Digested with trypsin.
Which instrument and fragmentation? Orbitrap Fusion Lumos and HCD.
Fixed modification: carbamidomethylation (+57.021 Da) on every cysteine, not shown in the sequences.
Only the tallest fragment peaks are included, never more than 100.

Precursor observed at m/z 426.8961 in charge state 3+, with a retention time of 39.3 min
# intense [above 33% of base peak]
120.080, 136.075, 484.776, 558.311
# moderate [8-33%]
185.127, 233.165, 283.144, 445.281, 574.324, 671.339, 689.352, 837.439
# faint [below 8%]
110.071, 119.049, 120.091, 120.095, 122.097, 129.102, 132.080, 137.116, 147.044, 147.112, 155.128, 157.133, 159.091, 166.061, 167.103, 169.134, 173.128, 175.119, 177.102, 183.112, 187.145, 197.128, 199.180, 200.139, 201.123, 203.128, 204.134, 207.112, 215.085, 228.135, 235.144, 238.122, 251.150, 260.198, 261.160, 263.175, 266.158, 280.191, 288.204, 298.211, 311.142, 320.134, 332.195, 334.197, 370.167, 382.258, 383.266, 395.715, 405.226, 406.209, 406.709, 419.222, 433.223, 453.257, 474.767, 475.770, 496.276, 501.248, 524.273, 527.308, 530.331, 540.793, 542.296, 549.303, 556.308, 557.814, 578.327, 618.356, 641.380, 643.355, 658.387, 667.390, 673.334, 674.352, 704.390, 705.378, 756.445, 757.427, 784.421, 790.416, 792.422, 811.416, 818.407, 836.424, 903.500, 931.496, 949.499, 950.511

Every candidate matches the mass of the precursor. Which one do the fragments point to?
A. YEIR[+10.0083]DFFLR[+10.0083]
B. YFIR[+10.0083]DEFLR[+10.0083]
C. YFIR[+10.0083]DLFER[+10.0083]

B, namely YFIR[+10.0083]DEFLR[+10.0083]. Matched b and y ions: 4 for A, 8 for B and 6 for C.

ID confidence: 99%
Fragment matches: 120.080 -> imm(F); 136.075 -> imm(Y); 185.127 -> y1; 233.165 -> int FI-28; 261.160 -> int FI; 283.144 -> a2; 298.211 -> y2; 311.142 -> b2; 406.209 -> b3-18; 445.281 -> y3; 475.770 -> y7-18^2+; 484.776 -> y7^2+; 524.273 -> int IR[+10.0083]DE; 542.296 -> int FIR[+10.0083]D; 549.303 -> y8-18^2+; 556.308 -> y4-18; 558.311 -> y8^2+; 574.324 -> y4; 671.339 -> y5-18; 689.352 -> y5